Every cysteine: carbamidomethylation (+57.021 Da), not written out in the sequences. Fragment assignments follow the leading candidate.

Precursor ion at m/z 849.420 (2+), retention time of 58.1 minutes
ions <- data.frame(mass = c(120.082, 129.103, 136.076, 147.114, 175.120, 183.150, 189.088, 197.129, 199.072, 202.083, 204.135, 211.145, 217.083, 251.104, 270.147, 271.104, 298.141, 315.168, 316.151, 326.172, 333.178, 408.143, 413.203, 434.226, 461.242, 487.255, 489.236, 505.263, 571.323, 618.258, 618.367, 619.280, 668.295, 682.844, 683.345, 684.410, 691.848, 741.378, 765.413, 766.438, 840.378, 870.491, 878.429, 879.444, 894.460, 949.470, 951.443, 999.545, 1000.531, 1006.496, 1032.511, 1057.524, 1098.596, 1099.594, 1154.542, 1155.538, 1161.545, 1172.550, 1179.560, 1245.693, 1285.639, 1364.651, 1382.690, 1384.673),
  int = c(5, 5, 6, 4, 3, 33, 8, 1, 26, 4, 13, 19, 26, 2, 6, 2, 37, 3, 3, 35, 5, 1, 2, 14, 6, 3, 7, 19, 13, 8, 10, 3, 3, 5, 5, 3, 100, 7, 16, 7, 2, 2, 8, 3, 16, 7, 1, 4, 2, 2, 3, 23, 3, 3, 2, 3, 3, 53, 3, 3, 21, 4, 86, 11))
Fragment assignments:
* 691.848 = y12++
* 1382.690 = y12+
* 1172.550 = y10+
* 298.141 = b3-H2O+
* 326.172 = int. PLD
* 183.150 = int. PL-CO
* 199.072 = b2-H2O+
* 217.083 = b2+
* 1057.524 = y9+
* 1285.639 = y11+
* 211.145 = int. PL
* 505.263 = y5+
* 765.413 = y7+
* 894.460 = y8+
* 434.226 = y4+
* 204.135 = y2+
* 189.088 = a2+
* 741.378 = y13++
* 489.236 = int. PLDY
* 136.076 = immonium Y
* 461.242 = int. EFLA
* 333.178 = y3+
* 683.345 = y12-H2O++ 13C
* 682.844 = y12-H2O++
* 129.103 = y1-H2O+
* 120.082 = immonium F
* 147.114 = y1+
* 315.168 = y3-H2O+
* 316.151 = b3+
* 487.255 = y5-H2O+
* 1154.542 = y10-H2O+
* 413.203 = b4+
* 197.129 = int. VP
* 408.143 = int. DYE
Match: DTVPLDYEFLATEGK, probability 99%
Modified residues: none; Molecular formula: C77H116N16O27; Theoretical neutral mass: 1696.8196 Da; Explained intensity: 82%; Bonds covered: 12 of 14; Protein match: V-set and immunoglobulin domain-containing protein 4 (VSIG4, Q9Y279); Protein positions: 382-396; Organism: Homo sapiens; Residues the ladder does not order: D1-T2, F9-L10

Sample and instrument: Organism of origin: Homo sapiens. The technique used to fragment the peptides was HCD.